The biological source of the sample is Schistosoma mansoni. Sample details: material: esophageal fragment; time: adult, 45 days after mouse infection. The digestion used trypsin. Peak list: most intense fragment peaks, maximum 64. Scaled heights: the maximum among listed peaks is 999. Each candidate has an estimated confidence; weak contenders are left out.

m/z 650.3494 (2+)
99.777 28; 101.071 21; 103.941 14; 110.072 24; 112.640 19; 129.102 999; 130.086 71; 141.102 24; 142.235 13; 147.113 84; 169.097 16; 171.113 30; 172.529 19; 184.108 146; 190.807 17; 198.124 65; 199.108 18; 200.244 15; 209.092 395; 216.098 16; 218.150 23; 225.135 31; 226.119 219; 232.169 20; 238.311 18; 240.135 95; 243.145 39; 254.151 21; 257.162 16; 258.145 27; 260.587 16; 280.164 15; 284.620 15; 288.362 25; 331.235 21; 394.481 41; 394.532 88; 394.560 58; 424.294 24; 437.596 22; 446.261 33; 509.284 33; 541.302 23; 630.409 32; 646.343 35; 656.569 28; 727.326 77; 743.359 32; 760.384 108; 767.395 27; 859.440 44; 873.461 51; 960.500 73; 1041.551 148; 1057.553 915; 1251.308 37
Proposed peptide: NKPTVNAEDLAK - 99%
PTMs: none
Theoretical neutral mass: 1298.6830 Da
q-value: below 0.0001
Protein match: vesicle-fusing ATPase (G4VPD0)
Protein positions: 409-420
Organism: Schistosoma mansoni
Residues the ladder does not order: N1-K2, T4-V5, A7-E8
Ion assignments:
ion	m/z
y1	147.113
y2	218.150
y3	331.235
y4	446.261
y6	646.343
y7	760.384
y9	960.500
y10	1057.553
b2	243.145
y1-H2O	129.102
y1-NH3	130.086
y7-NH3	743.359
b2-H2O	225.135
b2-NH3	226.119